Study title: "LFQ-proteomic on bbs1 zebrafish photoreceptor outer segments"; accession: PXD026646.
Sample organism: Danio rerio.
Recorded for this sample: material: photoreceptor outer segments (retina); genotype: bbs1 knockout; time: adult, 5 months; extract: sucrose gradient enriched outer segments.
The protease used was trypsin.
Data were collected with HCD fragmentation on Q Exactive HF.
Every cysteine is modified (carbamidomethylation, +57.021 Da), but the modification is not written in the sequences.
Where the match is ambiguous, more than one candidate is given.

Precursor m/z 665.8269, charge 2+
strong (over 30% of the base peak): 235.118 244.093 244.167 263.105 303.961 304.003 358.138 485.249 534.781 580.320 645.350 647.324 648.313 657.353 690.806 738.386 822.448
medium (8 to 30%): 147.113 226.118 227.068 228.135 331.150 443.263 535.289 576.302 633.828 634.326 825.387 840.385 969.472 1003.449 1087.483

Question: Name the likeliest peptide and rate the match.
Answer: FDVM(ox)ELHAQPK, 99%

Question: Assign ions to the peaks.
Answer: [(147.113, "y1"), (244.167, "y2"), (263.105, "b2"), (443.263, "y4"), (485.249, "y8^2"), (534.781, "y9^2"), (580.320, "y5"), (633.828, "p-64^2"), (634.326, "p-64^2 13C"), (822.448, "y7"), (969.472, "y8"), (1087.483, "b9")]

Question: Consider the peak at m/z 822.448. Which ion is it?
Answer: The signal at m/z 822.448 is annotated y7: the last 7 residues (ELHAQPK), charge 1+.

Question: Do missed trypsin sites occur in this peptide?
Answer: None were missed.

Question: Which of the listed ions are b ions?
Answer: b2 and b9.